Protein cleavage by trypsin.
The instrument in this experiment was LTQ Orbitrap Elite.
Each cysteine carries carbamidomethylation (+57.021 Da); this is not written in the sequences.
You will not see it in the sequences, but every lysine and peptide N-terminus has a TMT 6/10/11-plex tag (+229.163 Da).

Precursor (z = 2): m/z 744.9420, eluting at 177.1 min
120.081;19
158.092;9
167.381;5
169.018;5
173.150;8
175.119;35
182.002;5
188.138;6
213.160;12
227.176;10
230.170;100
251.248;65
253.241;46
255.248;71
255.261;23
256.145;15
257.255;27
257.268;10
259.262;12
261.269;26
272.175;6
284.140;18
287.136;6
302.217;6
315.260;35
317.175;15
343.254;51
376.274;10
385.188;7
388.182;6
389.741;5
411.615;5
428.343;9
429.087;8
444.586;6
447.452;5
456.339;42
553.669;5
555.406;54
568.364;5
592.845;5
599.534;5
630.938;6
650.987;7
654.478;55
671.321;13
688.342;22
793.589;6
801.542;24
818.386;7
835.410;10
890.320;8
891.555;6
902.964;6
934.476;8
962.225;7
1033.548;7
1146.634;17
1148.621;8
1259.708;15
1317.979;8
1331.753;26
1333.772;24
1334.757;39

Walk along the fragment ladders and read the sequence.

Precursor neutral mass is 1487.869 Da (m/z 744.9420, charge state 2+).

y ladder, read from the C-terminal end, beginning with water plus a proton (19.018):
y1 175.119: +156.101 = R
y 688.342: +513.223 = an unread stretch
y 835.410: +147.068 = F
y 934.476: +99.066 = V
y 1033.548: +99.072 = V
y 1146.634: +113.086 = L/I
Gap from the last y ion to MH+: 342.24 = L/I with the terminal +229.16

b series from the N-terminal end, starting value H+ (1.007):
b1 343.254: +342.247 = L/I with the terminal +229.16
b2 456.339: +113.085 = L/I
b3 555.406: +99.067 = V
b4 654.478: +99.072 = V
b5 801.542: +147.064 = F

What the steps support is LLVVF[513.223 Da]R; they leave the rest open. I and L are not distinguished.

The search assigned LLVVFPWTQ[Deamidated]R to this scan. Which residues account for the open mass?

Gap 513.223 -> PWTQ[Deamidated] (513.222)
Its calculated mass is 1487.870 Da, and the precursor gives 1487.869.

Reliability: confident
Peak labels:
120.081  Imm-F
158.092  y1-NH3+
175.119  y1+
230.170  intact tag
287.136  y2-NH3+
315.260  a1+
343.254  b1+
385.188  internal PWT
388.182  y3-NH3+
428.343  a2+
456.339  b2+
555.406  b3+
654.478  b4+
671.321  y5-NH3+
688.342  y5+
801.542  b5+
818.386  y6-NH3+
835.410  y6+
934.476  y7+
1033.548  y8+
1146.634  y9+